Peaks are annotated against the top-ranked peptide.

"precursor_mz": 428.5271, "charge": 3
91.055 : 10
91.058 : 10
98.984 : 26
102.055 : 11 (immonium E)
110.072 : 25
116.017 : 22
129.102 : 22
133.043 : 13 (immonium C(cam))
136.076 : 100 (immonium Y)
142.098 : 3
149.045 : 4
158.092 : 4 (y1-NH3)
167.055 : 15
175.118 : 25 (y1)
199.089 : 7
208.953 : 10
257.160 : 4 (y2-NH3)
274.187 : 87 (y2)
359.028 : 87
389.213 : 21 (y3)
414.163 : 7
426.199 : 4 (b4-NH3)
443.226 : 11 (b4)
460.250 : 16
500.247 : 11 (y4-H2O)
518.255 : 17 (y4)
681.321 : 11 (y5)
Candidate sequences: {"KADQC(cam)YEDVR": "almost certain"}
PTMs: carbamidomethylation on C5
Formula: C52H82N16O20S
Theoretical neutral mass: 1282.5612 Da
Backbone bonds with an ion: 6 of 9
Protein: Coronin-1A (CORO1A, P31146)
Position in protein: 20-29
Taxon: Homo sapiens
Peptide ends: one end was not made by the enzyme
Order not fixed by the main ion series: K1-Q4

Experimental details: Species sampled: Homo sapiens. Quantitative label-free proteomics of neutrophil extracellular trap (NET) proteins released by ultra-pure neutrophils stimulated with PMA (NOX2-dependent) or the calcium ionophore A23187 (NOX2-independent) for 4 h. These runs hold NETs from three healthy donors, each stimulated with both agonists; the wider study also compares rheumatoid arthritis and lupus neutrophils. Neutrophils in RPMI with 2% AB serum stimulated 4 h; NETs released by micrococcal nuclease, captured on Strataclean beads, on-bead trypsin digestion; nanoLC C18 1 h gradient, Q Exactive HF positive DDA top-10 HCD, label-free quantification. Protease for the digest: trypsin.